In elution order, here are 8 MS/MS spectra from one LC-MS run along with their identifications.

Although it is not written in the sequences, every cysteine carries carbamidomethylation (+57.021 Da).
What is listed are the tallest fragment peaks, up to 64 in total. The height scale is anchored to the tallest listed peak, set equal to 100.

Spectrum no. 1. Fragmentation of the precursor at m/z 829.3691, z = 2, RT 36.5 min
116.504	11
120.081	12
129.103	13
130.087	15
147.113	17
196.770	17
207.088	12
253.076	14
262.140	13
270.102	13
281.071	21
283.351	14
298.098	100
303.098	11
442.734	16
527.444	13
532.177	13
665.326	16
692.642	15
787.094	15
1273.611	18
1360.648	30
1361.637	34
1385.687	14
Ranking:
* CHSSSASYLFQQDK, 0.90
Share of listed intensity explained: 53%
Bond coverage: 5 of 13
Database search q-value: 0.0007
Protein match: Glutamate decarboxylase like 1 (LOC127367357, A0A8C4ETV1)
Fragment matches: 147.113 -> y1; 262.140 -> y2; 665.326 -> y5; 1273.611 -> y11; 1360.648 -> y12; 298.098 -> b2; 129.103 -> y1-H2O; 130.087 -> y1-NH3; 270.102 -> a2; 120.081 -> Imm-F

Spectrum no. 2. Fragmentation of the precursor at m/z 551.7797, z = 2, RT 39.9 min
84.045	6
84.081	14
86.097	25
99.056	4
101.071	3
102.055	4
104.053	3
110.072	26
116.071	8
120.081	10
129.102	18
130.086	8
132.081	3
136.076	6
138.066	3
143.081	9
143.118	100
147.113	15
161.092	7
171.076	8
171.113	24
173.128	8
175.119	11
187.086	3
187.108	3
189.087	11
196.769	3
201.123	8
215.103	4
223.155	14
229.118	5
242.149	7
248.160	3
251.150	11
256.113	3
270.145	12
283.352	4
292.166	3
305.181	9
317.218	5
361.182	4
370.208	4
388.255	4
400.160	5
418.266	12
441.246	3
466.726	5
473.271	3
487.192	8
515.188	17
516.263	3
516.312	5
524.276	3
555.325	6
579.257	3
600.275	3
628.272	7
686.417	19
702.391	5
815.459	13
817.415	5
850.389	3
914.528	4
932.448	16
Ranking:
* AVDDFHIGTK, 0.99
Share of listed intensity explained: 61%
Bond coverage: 9 of 9
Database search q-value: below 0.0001
Fragment matches: 147.113 -> y1; 248.160 -> y2; 305.181 -> y3; 418.266 -> y4; 555.325 -> y5; 702.391 -> y6; 817.415 -> y7; 932.448 -> y8; 466.726 -> y8 2+; 516.263 -> y9 2+; 171.113 -> b2; 129.102 -> y1-H2O; 130.086 -> y1-NH3; 143.118 -> a2; 187.108 -> internal VD-CO; 215.103 -> internal VD; 223.155 -> internal HI-CO; 251.150 -> internal HI; 400.160 -> internal DFH; 515.188 -> internal DDFH; 84.081 -> Imm-K-NH3; 86.097 -> Imm-L/I; 110.072 -> Imm-H; 120.081 -> Imm-F
Probable co-eluting peptide: STVEGIQAAVK [z=2] - 189.087 -> b2; 317.218 -> y3; 388.255 -> y4; 516.312 -> y5; 686.417 -> y7; 815.459 -> y8; 914.528 -> y9

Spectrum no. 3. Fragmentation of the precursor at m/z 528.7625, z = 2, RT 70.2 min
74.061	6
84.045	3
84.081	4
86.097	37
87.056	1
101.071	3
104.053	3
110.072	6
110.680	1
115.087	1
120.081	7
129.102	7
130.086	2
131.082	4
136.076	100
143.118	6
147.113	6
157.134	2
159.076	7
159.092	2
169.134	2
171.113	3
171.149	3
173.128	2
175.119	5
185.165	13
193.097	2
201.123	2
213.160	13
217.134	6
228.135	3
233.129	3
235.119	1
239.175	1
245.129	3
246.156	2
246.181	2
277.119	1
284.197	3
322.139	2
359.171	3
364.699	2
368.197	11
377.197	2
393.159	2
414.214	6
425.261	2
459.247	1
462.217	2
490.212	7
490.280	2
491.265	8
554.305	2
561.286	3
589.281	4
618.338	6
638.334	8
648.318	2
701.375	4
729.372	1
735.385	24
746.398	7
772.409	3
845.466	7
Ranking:
* TGYPFGGMVK, 0.99
Share of listed intensity explained: 57%
Bond coverage: 6 of 9
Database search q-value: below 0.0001
Fragment matches: 147.113 -> y1; 246.181 -> y2; 491.265 -> y5; 638.334 -> y6; 735.385 -> y7; 368.197 -> y7 2+; 159.076 -> b2; 322.139 -> b3; 129.102 -> y1-H2O; 130.086 -> y1-NH3; 74.061 -> a1; 131.082 -> a2; 217.134 -> internal PF-CO; 245.129 -> internal PF; 359.171 -> internal PFGG; 393.159 -> internal FGGM; 490.212 -> internal PFGGM; 589.281 -> internal PFGGMV; 84.081 -> Imm-K-NH3; 104.053 -> Imm-M; 120.081 -> Imm-F; 136.076 -> Imm-Y

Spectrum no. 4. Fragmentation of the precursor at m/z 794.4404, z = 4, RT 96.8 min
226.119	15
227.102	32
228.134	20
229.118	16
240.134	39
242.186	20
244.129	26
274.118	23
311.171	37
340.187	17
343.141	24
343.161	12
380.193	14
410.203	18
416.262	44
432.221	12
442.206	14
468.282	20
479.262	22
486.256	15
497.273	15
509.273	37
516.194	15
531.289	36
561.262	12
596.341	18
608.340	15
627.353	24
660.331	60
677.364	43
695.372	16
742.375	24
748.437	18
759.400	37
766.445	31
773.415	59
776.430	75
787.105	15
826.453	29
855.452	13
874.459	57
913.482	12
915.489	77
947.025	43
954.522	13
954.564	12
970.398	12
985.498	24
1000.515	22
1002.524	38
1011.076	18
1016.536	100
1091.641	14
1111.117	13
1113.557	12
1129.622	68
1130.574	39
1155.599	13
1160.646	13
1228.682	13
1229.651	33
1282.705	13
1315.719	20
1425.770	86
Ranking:
* IDKEGQALVAEKPELKPVVQQTLEDLQR, 0.99
Share of listed intensity explained: 45%
Bond coverage: 16 of 27
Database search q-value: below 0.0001
Protein match: Spectrin beta chain (sptbn2, A0A8C4DBY1)
Fragment matches: 416.262 -> y3; 531.289 -> y4; 660.331 -> y5; 773.415 -> y6; 874.459 -> y7; 1002.524 -> y8; 1130.574 -> y9; 1229.651 -> y10; 1425.770 -> y12; 947.025 -> y16 2+; 1011.076 -> y17 2+; 1111.117 -> y19 2+; 1160.646 -> y20 2+; 229.118 -> b2; 486.256 -> b4; 742.375 -> b7; 855.452 -> b8; 954.522 -> b9; 1282.705 -> b12; 985.498 -> y8-NH3; 1113.557 -> y9-NH3; 340.187 -> b3-NH3; 227.102 -> internal PE; 228.134 -> internal VQ; 242.186 -> internal LK; 244.129 -> internal DK; 468.282 -> internal KPEL

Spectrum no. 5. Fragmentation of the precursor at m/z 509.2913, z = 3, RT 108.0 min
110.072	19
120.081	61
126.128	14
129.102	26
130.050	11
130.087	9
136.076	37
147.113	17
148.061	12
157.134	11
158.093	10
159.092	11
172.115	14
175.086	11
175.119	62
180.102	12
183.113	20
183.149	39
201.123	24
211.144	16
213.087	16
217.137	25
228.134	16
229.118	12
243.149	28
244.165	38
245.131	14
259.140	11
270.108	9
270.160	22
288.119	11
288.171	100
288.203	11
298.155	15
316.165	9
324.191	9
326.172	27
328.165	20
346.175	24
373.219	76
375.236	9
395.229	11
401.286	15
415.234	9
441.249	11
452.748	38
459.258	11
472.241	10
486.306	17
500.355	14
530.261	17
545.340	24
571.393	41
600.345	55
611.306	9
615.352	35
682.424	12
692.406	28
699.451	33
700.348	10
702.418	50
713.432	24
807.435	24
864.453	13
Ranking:
* EVLASEALLNIPTR, 0.99
Share of listed intensity explained: 24%
Bond coverage: 7 of 13
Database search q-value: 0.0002
Protein match: CWF19-like protein 1 (cwf19l1, A0A8C4HAU5)
Fragment matches: 175.119 -> y1; 373.219 -> y3; 486.306 -> y4; 600.345 -> y5; 713.432 -> y6; 229.118 -> b2; 700.348 -> b7; 158.093 -> y1-NH3; 259.140 -> y2-NH3; 324.191 -> b3-H2O; 395.229 -> b4-H2O; 611.306 -> b6-H2O; 201.123 -> a2; 270.108 -> internal ASE-H2O; 288.119 -> internal ASE

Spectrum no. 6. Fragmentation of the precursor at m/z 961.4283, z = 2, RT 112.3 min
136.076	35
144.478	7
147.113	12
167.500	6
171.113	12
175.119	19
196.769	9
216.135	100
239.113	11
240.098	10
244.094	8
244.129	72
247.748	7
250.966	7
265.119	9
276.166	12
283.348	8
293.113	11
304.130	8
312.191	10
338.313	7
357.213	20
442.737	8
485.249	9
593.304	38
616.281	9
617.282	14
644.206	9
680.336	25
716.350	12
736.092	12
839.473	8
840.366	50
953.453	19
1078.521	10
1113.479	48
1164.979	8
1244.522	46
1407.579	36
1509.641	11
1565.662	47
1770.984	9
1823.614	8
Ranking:
* NLIGTYM(+15.99)CICSPGYTR, 0.90
Share of listed intensity explained: 29%
Bond coverage: 7 of 15
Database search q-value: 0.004
Protein match: Fibrillin-1 (fbn1, A0A8P4KN02)
Fragment matches: 175.119 -> y1; 276.166 -> y2; 593.304 -> y5; 680.336 -> y6; 840.366 -> y7; 953.453 -> y8; 1113.479 -> y9; 136.076 -> Imm-Y

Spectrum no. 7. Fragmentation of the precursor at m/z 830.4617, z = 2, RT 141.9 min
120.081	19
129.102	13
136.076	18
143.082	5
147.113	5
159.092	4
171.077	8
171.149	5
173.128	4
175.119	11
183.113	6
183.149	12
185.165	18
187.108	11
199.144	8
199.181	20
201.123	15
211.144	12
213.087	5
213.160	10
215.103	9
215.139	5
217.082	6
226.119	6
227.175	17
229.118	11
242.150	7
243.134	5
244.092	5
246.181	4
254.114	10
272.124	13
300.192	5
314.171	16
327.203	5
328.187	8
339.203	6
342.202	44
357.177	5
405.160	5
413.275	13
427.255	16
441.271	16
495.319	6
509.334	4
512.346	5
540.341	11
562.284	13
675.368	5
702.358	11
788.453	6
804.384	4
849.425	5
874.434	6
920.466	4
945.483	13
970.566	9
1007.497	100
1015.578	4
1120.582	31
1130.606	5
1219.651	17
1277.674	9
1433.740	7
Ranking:
* LLDVVLPCFVETVR, 0.90
Share of listed intensity explained: 66%
Bond coverage: 6 of 13
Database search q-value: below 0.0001
Fragment matches: 175.119 -> y1; 1007.497 -> y8; 1120.582 -> y9; 1219.651 -> y10; 1433.740 -> y12; 227.175 -> b2; 342.202 -> b3; 441.271 -> b4; 540.341 -> b5; 199.181 -> a2; 413.275 -> a4; 512.346 -> a5; 171.149 -> internal VV-CO; 173.128 -> internal TV-CO; 183.113 -> internal TV-H2O; 183.149 -> internal LP-CO; 185.165 -> internal VL-CO; 187.108 -> internal DV-CO; 199.144 -> internal VV; 201.123 -> internal TV; 211.144 -> internal LP; 213.160 -> internal VL; 215.103 -> internal DV; 229.118 -> internal LD; 314.171 -> internal DVV; 328.187 -> internal LDV; 405.160 -> internal PCF; 427.255 -> internal LDVV; 120.081 -> Imm-F

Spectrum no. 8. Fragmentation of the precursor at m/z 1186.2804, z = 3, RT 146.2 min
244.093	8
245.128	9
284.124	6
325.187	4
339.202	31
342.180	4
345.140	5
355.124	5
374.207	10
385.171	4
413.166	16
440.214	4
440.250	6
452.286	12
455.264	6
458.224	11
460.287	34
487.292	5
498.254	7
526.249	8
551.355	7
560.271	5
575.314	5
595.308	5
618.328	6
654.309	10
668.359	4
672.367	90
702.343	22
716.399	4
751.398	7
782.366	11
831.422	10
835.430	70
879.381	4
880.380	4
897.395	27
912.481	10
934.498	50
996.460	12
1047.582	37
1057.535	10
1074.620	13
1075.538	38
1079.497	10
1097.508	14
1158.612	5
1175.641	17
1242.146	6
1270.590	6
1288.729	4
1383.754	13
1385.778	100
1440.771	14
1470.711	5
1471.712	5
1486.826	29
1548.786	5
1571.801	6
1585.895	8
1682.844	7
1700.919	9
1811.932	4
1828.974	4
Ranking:
* LTQDPFPLYPGEEIQQDVTPLQIVYPDTALR, 0.99
Share of listed intensity explained: 79%
Bond coverage: 17 of 30
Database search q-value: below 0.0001
Protein match: Major vault protein (mvp, A0A8C4DMN4)
Fragment matches: 460.287 -> y4; 575.314 -> y5; 672.367 -> y6; 835.430 -> y7; 934.498 -> y8; 1047.582 -> y9; 1175.641 -> y10; 1288.729 -> y11; 1385.778 -> y12; 1486.826 -> y13; 1585.895 -> y14; 1700.919 -> y15; 1828.974 -> y16; 458.224 -> b4; 702.343 -> b6; 912.481 -> b8; 1075.538 -> b9; 1158.612 -> y10-NH3; 325.187 -> b3-H2O; 440.214 -> b4-H2O; 782.366 -> b7-NH3; 1057.535 -> b9-H2O; 244.093 -> internal QD; 245.128 -> internal PF; 284.124 -> internal PGE; 339.202 -> internal PLQ; 342.180 -> internal PFP; 345.140 -> internal TQD; 374.207 -> internal PLY; 385.171 -> internal PDTA; 413.166 -> internal PGEE; 440.250 -> internal TPLQ; 452.286 -> internal PLQI; 455.264 -> internal PFPL; 498.254 -> internal PDTAL; 526.249 -> internal PGEEI; 551.355 -> internal PLQIV; 618.328 -> internal PFPLY; 654.309 -> internal PGEEIQ

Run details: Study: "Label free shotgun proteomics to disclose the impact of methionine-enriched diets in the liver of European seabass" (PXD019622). Biological source: Dicentrarchus labrax. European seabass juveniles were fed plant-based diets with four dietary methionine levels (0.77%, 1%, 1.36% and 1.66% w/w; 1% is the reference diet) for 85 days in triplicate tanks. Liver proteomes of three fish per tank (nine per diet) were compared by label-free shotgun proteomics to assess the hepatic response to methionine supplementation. Sample conditions: material: liver; time: 85 days of feeding. The digestion used trypsin. Run on Q Exactive.